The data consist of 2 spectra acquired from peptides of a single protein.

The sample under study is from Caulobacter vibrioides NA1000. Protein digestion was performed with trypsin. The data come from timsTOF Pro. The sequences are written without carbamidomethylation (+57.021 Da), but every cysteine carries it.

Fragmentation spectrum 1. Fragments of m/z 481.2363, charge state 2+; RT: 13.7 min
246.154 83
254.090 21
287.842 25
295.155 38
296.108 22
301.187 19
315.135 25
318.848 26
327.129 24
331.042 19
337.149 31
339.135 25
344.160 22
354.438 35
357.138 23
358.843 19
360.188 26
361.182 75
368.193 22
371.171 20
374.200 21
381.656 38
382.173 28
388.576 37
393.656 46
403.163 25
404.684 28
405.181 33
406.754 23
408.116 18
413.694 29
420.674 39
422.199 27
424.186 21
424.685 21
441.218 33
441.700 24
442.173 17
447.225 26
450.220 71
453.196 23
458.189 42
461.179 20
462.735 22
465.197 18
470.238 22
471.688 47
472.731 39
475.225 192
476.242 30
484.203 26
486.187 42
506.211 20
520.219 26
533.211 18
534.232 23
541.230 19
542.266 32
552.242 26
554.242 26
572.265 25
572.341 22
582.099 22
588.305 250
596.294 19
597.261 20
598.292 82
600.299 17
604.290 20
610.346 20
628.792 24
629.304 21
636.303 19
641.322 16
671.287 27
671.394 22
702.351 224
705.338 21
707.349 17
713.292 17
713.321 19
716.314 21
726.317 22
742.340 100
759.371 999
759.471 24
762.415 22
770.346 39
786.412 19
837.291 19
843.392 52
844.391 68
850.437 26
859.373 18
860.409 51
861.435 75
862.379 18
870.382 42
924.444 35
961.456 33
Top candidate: TTGNLNDAR
Conf.: secure, 99%
Lower-ranked matches: n/a
Fragment matches: [(246.154, "y2+"), (344.160, "y3-NH3+"), (357.138, "b4-NH3+"), (361.182, "y3+"), (422.199, "y8-NH3++"), (458.189, "y4-NH3+"), (472.731, "prec-NH3++"), (475.225, "y4+"), (588.305, "y5+"), (702.351, "y6+"), (716.314, "b7+"), (742.340, "y7-NH3+"), (759.371, "y7+"), (843.392, "y8-NH3+"), (860.409, "y8+")]

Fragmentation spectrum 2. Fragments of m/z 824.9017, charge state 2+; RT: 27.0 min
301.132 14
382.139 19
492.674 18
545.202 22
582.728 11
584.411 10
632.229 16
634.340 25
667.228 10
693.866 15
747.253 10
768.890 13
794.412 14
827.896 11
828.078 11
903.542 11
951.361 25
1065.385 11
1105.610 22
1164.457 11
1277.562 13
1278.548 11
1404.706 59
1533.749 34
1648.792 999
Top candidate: DEHYSDFGNVLKPK
Conf.: secure, 99%
Lower-ranked matches: n/a
Fragment matches: [(382.139, "b3+"), (545.202, "b4+"), (582.728, "b10++"), (584.411, "y5+"), (632.229, "b5+"), (634.340, "y11++"), (693.866, "y12-H2O++"), (747.253, "b6+"), (951.361, "b8+"), (1065.385, "b9+"), (1164.457, "b10+"), (1277.562, "b11+"), (1404.706, "y12+"), (1533.749, "y13+"), (1648.792, "prec+")]

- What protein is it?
  TonB-dependent outer membrane receptor (CCNA_01034, A0A0H3C8G9).

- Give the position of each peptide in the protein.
  TTGNLNDAR (186-194), DEHYSDFGNVLKPK (739-752).

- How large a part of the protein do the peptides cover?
  The protein has 1094 residues and they cover 23 of them (2%).